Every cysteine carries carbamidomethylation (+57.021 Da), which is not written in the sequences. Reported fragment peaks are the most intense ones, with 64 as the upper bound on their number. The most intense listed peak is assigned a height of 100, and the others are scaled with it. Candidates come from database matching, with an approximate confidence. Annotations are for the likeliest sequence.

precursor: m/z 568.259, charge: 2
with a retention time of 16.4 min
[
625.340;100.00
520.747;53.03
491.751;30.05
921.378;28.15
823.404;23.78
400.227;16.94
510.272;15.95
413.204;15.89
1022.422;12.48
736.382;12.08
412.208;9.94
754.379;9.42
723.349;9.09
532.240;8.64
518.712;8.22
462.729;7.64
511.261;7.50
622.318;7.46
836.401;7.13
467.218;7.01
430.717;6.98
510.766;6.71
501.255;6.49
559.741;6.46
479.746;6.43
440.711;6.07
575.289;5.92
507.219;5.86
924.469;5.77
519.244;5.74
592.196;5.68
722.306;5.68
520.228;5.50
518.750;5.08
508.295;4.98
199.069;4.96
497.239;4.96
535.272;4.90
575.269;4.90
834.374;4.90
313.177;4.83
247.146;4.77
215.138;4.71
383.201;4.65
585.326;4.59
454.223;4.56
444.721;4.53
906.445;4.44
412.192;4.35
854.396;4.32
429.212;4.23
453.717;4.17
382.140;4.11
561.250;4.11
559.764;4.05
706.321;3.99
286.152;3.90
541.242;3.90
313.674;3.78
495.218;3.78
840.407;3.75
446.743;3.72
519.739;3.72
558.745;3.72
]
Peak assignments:
mz,ion
400.227,y3 +PQR
625.340,y5 +PQ
313.177,y5(2+)
754.379,y6 +E
921.378,y7 +S[Phospho]
1022.422,y8 +T
215.138,b2 +LT
382.140,b3 +S[Phospho]
286.152,y2-NH3
383.201,y3-NH3
510.272,y4-H2O
511.261,y4-NH3
823.404,y7-H3PO4
412.208,y7-H3PO4(2+)
462.729,y8-H3PO4(2+)
413.204,b4-H3PO4
559.741,prec-NH3(2+)
Suggested sequence: LTS[Phospho]EPQPQR - 99%
Modified residues: phosphorylation on S3
Elemental formula: C44H75N14O19P
Calculated monoisotopic mass: 1134.5071 Da
Explained intensity: 46%
Bonds covered: 5 of 8
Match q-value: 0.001

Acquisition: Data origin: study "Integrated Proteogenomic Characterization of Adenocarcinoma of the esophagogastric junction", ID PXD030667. The sample was prepared from Homo sapiens. The digest was prepared with trypsin. Acquisition instrument: autoflex.